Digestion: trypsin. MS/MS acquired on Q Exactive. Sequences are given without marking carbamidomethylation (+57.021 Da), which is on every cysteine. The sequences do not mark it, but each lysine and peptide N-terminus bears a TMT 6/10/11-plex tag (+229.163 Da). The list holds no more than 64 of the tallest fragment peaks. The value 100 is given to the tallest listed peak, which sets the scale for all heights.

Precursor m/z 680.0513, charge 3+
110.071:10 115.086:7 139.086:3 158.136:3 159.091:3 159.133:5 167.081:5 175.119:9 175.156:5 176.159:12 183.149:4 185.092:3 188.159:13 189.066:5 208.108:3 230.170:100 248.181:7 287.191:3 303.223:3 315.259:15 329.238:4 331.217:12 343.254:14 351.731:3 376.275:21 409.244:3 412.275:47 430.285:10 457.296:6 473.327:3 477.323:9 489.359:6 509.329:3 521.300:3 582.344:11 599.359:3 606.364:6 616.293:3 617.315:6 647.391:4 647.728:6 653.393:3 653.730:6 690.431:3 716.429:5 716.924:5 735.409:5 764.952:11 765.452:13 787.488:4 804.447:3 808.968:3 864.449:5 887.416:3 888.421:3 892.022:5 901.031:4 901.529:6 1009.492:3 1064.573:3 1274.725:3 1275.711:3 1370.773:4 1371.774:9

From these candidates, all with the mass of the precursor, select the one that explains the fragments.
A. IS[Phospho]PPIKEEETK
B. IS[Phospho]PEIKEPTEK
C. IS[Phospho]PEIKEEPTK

A
Matched fragment ions of the b and y series: 8 for A, 5 for B and 5 for C.

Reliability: 99%
Ion assignments:
intact tag 230.170
a1+ 315.259
b1+ 343.254
y1+ 376.275
b2-H3PO4+ 412.275
y2+ 477.323
b3-H3PO4+ 509.329
y3+ 606.364
prec-H3PO4+++ 647.391
prec-H3PO4+++ iso1 647.728
y8++ 716.429
y8++ iso1 716.924
y4+ 735.409
y9++ 764.952
y9++ iso1 765.452
y5+ 864.449